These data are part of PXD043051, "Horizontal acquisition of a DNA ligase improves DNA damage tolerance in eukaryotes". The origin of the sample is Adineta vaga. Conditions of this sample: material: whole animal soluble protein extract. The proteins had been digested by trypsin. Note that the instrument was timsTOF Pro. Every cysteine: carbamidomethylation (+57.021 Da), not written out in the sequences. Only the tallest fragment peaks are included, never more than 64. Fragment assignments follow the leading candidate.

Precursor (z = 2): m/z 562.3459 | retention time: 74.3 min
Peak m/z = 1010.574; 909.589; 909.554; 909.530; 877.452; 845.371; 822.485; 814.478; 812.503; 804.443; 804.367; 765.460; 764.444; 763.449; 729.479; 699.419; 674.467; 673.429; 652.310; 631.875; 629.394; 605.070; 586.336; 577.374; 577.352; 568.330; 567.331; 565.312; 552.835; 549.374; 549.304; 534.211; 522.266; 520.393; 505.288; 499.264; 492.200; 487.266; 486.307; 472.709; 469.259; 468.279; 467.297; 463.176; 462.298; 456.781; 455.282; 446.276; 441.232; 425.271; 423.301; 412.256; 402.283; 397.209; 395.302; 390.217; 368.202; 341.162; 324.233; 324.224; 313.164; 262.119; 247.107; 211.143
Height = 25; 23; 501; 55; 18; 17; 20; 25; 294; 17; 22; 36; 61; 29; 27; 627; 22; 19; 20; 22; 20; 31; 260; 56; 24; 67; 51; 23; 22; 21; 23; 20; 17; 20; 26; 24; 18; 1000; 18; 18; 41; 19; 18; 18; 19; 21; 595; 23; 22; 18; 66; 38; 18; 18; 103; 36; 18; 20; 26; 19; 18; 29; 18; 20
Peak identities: 487.27 (y4), 699.42 (y6), 455.28 (y8++), 909.55 (y8), 812.50 (y7), 586.34 (y5), 577.37 (internal-PLLVPG), 469.26 (y4-H2O), 390.22 (y3), 211.14 (internal-IP), 341.16 (internal-PGW), 425.27 (b4)
Matches:
1) TIPLLVPGWK (confidence 99%)
PTMs: none
Molecular formula: C56H90N12O12
Theoretical neutral mass: 1122.6801 Da
Precursor error: -2.6 ppm
Backbone bonds with an ion: 6 of 9
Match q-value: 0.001
Stretches of unproven order: T1-I2, G8-K10